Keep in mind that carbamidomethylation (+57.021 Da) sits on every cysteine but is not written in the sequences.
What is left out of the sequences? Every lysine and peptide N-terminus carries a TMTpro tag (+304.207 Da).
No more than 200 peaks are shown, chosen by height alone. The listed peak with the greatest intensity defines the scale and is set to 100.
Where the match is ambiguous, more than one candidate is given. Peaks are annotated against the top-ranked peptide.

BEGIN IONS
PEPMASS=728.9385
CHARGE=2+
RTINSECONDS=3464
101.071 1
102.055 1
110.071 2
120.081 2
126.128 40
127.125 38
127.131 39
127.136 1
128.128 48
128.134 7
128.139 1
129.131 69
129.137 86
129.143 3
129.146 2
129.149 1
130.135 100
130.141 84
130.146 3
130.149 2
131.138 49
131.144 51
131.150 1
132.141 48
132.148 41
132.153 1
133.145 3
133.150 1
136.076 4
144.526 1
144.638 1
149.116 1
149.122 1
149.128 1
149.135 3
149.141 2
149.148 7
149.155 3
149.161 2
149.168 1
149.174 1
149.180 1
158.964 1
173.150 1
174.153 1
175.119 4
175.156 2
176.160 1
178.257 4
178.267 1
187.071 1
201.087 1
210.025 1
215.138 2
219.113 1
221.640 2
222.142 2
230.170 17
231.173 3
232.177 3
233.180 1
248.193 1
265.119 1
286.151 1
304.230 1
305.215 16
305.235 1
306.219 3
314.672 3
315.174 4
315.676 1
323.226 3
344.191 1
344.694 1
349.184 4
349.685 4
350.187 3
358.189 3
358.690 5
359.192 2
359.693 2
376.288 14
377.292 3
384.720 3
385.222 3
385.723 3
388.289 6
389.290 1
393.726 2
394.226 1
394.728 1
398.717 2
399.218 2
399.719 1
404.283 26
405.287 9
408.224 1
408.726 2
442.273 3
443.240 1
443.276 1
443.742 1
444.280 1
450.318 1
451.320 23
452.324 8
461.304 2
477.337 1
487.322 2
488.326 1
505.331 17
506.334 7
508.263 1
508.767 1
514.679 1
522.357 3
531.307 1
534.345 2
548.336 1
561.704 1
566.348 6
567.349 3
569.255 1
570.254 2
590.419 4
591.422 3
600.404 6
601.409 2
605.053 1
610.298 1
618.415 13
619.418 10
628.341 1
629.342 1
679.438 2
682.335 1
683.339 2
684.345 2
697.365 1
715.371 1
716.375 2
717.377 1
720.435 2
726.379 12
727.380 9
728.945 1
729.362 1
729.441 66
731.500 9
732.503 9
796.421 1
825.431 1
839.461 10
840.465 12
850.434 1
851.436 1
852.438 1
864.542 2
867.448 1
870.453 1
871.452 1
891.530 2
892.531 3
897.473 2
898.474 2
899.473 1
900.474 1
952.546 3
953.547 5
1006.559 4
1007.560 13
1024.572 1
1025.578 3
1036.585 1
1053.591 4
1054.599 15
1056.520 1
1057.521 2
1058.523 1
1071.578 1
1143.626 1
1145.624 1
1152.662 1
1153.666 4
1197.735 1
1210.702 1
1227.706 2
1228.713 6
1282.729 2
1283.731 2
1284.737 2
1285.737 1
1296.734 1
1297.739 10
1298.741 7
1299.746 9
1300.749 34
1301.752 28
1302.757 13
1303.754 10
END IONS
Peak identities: 451.32 -> y1, 566.35 -> y2, 726.38 -> y3, 839.46 -> y4, 952.55 -> y5, 1053.59 -> y6, 404.28 -> b1, 505.33 -> b2, 618.42 -> b3, 731.50 -> b4, 891.53 -> b5, 1006.56 -> b6, 548.34 -> y2-H2O, 487.32 -> b2-H2O, 600.40 -> b3-H2O, 376.29 -> a1, 477.34 -> a2, 590.42 -> a3, 305.22 -> whole tag, 126.13 -> reporter ion, 127.13 -> reporter ion, 127.13 -> reporter ion, 127.14 -> reporter ion, 128.13 -> reporter ion, 128.13 -> reporter ion, 128.14 -> reporter ion, 129.13 -> reporter ion, 129.14 -> reporter ion, 129.14 -> reporter ion, 129.15 -> reporter ion, 130.14 -> reporter ion, 130.14 -> reporter ion, 130.15 -> reporter ion, 131.14 -> reporter ion, 131.14 -> reporter ion, 131.15 -> reporter ion, 132.14 -> reporter ion, 132.15 -> reporter ion, 132.15 -> reporter ion, 133.15 -> reporter ion, 133.15 -> reporter ion, 306.22 -> whole tag M+1, 377.29 -> a1 M+1, 405.29 -> b1 M+1, 452.32 -> y1 M+1, 488.33 -> b2-H2O M+1, 506.33 -> b2 M+1, 567.35 -> y2 M+1, 591.42 -> a3 M+1, 601.41 -> b3-H2O M+1, 619.42 -> b3 M+1, 727.38 -> y3 M+1
Peptide candidates:
#1 VTILCDK | firm
Molecular formula: C52[13C]14H115N11[15N]4O18S | Error: +0.6 ppm | Measured neutral mass: 1455.862 Da | Residues whose order the peaks leave open: none

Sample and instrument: The sample was sourced from Mus musculus. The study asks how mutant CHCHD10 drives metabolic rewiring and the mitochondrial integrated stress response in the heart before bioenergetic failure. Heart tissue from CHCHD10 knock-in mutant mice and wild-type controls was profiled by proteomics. Sample conditions: material: heart. The peptides result from digestion with trypsin. Recorded with HCD fragmentation (instrument: Orbitrap Fusion Lumos).